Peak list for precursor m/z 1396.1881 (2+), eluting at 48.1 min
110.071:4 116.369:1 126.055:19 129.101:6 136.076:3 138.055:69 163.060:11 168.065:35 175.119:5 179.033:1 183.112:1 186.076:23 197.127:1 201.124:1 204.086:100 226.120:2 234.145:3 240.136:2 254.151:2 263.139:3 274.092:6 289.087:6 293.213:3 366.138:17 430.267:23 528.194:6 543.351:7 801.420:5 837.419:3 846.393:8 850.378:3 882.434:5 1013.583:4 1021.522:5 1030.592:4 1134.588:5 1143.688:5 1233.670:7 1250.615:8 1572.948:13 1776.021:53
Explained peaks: 234.145 -> y2+ +SK, 430.267 -> y4+ +PV, 543.351 -> y5+ +I, 263.139 -> b2+ +VY, 1030.592 -> b9+, 1143.688 -> b10+ +I, 129.101 -> y1-H2O+, 801.420 -> b7-NH3+, 138.055 -> oxonium HexNAc fragment, 168.065 -> oxonium HexNAc-2H2O, 186.076 -> oxonium HexNAc-H2O, 204.086 -> oxonium HexNAc, 366.138 -> oxonium HexHexNAc, 528.194 -> oxonium Hex2HexNAc, 1572.948 -> Y0+, 1776.021 -> Y1+, 183.112 -> internal TV-H2O, 197.127 -> internal PV, 201.124 -> internal TV, 136.076 -> Y immonium
Likeliest peptide: VYIN(HexNAc2Hex5)QTVIVIPVSK isolated at M+2, probability 0.90
Intensity explained: 77%
Cleavages seen: 4 of 13
Order not shown by the fragments: V1-Y2, I3-V9, P11-V12, S13-K14

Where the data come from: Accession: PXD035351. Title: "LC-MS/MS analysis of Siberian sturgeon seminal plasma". The sample derives from Acipenser baerii. The enzyme used for digestion was trypsin. Measurements were performed with Orbitrap Exploris 480 as the instrument.